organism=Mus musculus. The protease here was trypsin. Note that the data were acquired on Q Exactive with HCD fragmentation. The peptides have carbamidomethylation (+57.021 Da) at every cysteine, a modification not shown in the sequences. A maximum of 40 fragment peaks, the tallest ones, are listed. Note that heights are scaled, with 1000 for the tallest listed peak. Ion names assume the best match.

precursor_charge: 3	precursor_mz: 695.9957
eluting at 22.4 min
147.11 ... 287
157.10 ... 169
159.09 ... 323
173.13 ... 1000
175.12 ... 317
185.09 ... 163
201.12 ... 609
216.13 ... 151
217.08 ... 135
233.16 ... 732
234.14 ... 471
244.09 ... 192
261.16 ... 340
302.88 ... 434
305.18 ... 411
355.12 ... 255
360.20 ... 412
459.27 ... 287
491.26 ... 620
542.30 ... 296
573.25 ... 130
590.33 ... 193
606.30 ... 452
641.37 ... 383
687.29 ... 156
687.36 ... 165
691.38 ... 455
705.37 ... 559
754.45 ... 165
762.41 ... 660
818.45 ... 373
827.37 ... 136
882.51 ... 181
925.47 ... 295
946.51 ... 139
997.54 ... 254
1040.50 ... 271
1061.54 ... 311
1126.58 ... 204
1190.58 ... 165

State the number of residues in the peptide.
Length: 18 residues.

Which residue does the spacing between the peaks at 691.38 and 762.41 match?
The gap amounts to 71.03; the matching residue is alanine (A) at residue mass 71.04.

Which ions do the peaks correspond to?
147.11 is y1; 234.14 is y2; 305.18 is y3; 491.26 is y4; 590.33 is y5; 691.38 is y6; 762.41 is y7; 925.47 is y8; 1040.50 is y9; 827.37 is y14^2+; 261.16 is b2; 216.13 is y2-18; 233.16 is a2; 173.13 is internal-TV-28; 201.12 is internal-TV; 217.08 is internal-TN[+0.9840]; 159.09 is Imm-W

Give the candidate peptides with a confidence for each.
LFTAHNNM[+15.9949]TN[+0.9840]YATVWASK
Posterior probability: 85%
Other contenders: LFTAHN[+0.9840]NM[+15.9949]TNYATVWASK - 5%
Positional isomers that this scan does not fully resolve.

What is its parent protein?
ATP-dependent RNA helicase A (Dhx9, O70133), residues 740 to 757.

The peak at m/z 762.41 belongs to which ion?
The signal at m/z 762.41 corresponds to y7, namely the last 7 residues (ATVWASK), charge 1+.

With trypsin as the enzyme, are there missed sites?
Missed sites: 0.

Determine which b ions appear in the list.
b2.